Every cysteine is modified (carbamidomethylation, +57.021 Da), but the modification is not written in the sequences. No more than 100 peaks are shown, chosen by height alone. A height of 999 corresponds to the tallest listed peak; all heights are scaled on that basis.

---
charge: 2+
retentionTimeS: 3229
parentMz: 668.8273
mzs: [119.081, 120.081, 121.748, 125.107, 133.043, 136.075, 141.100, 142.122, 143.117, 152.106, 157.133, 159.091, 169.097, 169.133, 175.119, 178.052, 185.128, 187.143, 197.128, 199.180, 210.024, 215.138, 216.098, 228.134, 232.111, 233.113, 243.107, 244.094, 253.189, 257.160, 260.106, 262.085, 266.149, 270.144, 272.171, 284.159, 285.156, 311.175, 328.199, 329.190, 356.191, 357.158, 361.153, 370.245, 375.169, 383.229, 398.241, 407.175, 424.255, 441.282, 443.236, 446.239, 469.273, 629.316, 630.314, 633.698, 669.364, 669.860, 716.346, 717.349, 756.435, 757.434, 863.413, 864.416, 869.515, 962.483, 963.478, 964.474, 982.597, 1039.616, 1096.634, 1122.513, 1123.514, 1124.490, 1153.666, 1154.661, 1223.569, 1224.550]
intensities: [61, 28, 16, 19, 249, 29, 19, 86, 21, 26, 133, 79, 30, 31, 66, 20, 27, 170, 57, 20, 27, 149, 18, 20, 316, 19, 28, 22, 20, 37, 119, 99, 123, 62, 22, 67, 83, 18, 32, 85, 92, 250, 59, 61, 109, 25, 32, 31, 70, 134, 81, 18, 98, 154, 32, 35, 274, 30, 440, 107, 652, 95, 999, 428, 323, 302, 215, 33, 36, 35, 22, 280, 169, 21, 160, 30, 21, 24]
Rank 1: LTCVFSWNGPR
Confidence in the match: firm
Molecular formula: C60H89N17O16S
Source protein: Anti-sigma factor (RAM_01465, A0A9R0U5R9)
Location: 70-80
Stretches of unproven order: none
Ions assigned: 120.081 [imm(F)]; 133.043 [imm(C(cam))]; 159.091 [imm(W)]; 175.119 [y1]; 187.143 [a2]; 197.128 [b2-18]; 215.138 [b2]; 232.111 [internal-CV-28]; 233.113 [internal-CV-28 iso1]; 260.106 [internal-CV]; 262.085 [internal-TC]; 272.171 [y2]; 329.190 [y3]; 357.158 [b3-18]; 361.153 [internal-TCV]; 375.169 [b3]; 407.175 [internal-CVF]; 443.236 [y4]; 629.316 [y5]; 630.314 [y5 iso1]; 716.346 [y6]; 717.349 [y6 iso1]; 863.413 [y7]; 864.416 [y7 iso1]; 962.483 [y8]; 1122.513 [y9]; 1123.514 [y9 iso1]; 1223.569 [y10]
Probably mixed in: ALGGGILPVSAVAGR [z=2] - 185.128 [b2]; 356.191 [b5]; 469.273 [b6]; 756.435 [y8]; 869.515 [y9]; 982.597 [y10]; 1153.666 [y13]

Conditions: Source species: Amycolatopsis mediterranei S699. Recorded for this sample: material: cells. Enzyme used for proteolysis: trypsin. The mass spectrometer was Q Exactive.